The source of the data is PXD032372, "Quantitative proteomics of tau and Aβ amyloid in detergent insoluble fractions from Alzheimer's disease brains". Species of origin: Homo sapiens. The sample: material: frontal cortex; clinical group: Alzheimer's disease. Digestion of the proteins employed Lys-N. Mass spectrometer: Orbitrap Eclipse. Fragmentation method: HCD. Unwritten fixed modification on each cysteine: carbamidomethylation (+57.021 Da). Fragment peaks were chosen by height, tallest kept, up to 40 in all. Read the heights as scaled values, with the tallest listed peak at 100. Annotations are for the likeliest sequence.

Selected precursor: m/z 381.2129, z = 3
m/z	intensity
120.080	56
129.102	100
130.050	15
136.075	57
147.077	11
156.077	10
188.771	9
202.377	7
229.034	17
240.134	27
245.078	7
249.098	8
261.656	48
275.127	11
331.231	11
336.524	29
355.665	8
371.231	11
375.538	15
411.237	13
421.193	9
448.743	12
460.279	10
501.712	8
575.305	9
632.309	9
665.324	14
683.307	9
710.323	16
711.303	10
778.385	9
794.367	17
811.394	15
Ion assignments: y3 (331.23); y4 (460.28); y5 (575.31); b2(2+) (129.10); b6 (811.39); b5-NH3 (665.32); b6-NH3 (794.37); parent-NH3(3+) (375.54); int. DE (245.08); int. EKI (371.23); F immonium (120.08); Y immonium (136.08)
Candidate sequences: {"KKYFDEKIA": "99%"}
Modifications: none
Molecular formula: C54H84N12O15
Monoisotopic mass: 1140.6179 Da
Precursor mass error: -0.9 ppm
Bonds covered: 4 of 8
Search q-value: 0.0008
From protein: D-beta-hydroxybutyrate dehydrogenase, mitochondrial (BDH1, Q02338)
Protein positions: 274-282
Taxon: Homo sapiens
Measured neutral mass: 1140.617 Da